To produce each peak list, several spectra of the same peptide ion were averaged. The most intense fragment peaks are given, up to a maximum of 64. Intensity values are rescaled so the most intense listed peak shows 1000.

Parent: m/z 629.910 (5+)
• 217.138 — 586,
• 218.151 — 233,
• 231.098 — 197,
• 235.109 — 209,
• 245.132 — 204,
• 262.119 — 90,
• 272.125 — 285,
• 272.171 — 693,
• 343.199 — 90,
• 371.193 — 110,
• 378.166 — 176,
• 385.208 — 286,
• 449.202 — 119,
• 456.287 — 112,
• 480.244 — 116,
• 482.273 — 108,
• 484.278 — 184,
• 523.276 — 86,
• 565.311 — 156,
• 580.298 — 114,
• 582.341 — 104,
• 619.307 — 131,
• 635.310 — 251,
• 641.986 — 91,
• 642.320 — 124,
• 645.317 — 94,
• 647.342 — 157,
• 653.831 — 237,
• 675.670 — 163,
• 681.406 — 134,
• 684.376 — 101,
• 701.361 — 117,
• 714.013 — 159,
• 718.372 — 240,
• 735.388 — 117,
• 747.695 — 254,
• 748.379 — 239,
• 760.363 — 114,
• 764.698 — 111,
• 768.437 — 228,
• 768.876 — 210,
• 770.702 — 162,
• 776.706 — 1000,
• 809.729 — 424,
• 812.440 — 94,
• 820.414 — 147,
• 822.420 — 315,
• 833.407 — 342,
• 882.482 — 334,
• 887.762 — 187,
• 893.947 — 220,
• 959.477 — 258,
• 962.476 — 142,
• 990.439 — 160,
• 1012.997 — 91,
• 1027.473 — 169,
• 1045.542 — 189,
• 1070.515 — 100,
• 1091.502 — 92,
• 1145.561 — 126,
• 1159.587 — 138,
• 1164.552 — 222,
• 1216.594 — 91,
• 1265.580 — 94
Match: LGVDVYAVSTDTHFTHK[Carboxymethyl]AWHSSSETIAK [0.90]
PTMs: carboxymethylation on K17
Intensity explained: 27%
Bonds covered: 12 of 27
Protein match: Alkyl hydroperoxide reductase C (ahpC, P0AE08)
Species: Escherichia coli
Order not fixed by the main ion series: L1-D4, V8-T12, H13-K17, S23-I26, A27-K28
Identified fragments:
| m/z | ion |
|---|---|
| 218.151 | y2+ |
| 735.388 | y7+ |
| 822.420 | y8+ |
| 959.477 | y9+ |
| 480.244 | y9++ |
| 1145.561 | y10+ |
| 1216.594 | y11+ |
| 642.320 | y16+++ |
| 385.208 | b4+ |
| 484.278 | b5+ |
| 647.342 | b6+ |
| 718.372 | b7+ |
| 833.407 | b22+++ |
| 456.287 | a5+ |
| 272.125 | internal GVD |
| 371.193 | internal GVDV |
| 378.166 | internal DVY |
| 449.202 | internal DVYA |

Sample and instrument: Species sampled: Escherichia coli. The spectra were recorded with HCD fragmentation.